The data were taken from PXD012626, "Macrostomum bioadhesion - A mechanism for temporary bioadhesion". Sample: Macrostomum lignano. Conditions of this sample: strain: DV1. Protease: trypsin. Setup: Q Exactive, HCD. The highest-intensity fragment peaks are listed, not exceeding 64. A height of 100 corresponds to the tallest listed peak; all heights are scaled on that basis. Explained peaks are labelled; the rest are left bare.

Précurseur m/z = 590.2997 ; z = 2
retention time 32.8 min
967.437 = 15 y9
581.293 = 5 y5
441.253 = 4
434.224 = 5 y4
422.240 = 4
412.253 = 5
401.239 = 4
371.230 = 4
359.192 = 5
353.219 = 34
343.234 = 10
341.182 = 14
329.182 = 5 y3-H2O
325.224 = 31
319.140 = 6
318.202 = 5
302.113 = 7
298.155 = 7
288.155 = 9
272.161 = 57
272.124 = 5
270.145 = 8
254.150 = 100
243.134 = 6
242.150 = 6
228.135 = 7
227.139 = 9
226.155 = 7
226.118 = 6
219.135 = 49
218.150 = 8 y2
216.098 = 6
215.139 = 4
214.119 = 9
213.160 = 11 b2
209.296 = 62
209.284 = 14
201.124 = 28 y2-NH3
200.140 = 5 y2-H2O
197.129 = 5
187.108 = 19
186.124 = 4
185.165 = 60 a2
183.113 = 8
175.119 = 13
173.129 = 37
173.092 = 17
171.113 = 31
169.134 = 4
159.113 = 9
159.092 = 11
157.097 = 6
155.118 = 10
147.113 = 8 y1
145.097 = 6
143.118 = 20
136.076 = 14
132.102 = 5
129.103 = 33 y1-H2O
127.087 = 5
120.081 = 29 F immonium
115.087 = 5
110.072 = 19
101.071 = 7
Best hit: LVGDVDFSEAK
Certainty: 99%
Close rivals: none
Theoretical neutral mass: 1178.5819 Da; Error: +2.5 ppm